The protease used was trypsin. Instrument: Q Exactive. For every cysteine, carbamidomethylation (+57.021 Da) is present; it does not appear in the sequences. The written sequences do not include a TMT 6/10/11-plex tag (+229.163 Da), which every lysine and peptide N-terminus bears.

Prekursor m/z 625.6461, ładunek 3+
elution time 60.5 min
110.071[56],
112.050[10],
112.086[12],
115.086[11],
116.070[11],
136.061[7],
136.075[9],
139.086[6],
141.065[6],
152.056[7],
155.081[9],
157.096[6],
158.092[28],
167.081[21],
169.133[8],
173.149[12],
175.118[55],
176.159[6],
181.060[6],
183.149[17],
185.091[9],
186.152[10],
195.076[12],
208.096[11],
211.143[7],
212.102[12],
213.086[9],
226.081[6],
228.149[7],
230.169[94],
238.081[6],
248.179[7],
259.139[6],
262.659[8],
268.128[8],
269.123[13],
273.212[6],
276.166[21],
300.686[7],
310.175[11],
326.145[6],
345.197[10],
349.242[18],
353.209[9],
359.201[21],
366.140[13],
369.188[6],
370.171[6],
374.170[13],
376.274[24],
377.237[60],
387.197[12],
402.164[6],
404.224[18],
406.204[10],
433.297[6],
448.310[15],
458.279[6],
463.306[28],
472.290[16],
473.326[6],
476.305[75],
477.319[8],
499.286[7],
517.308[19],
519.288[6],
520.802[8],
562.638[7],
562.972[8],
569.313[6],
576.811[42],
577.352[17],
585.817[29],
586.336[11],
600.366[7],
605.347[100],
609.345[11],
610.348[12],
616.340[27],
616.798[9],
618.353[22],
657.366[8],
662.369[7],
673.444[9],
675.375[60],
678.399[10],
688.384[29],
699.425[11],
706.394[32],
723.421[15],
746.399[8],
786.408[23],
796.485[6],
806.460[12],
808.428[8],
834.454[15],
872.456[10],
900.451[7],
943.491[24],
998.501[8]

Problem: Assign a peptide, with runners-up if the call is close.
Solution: FVETQAS[Phospho]QGTLQTR [99%]

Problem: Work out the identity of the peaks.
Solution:
- 112.086: imm. R-17
- 158.092: y1-17
- 175.118: y1
- 230.169: whole tag
- 259.139: y2-17
- 276.166: y2
- 349.242: a1
- 377.237: b1
- 387.197: y3-17
- 404.224: y3
- 448.310: a2
- 476.305: b2
- 517.308: y4
- 577.352: a3
- 605.347: b3
- 618.353: y5
- 657.366: y6-18
- 675.375: y6
- 678.399: a4
- 688.384: b4-18
- 706.394: b4
- 786.408: y7-17
- 806.460: a5
- 834.454: b5
- 872.456: y8-98
- 943.491: y9-98

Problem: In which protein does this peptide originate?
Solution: DNA-dependent protein kinase catalytic subunit (PRKDC, P78527), residues 2606 to 2619.

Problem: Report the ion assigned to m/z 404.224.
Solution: m/z 404.224 is y3: the last 3 residues (QTR), charge 1+.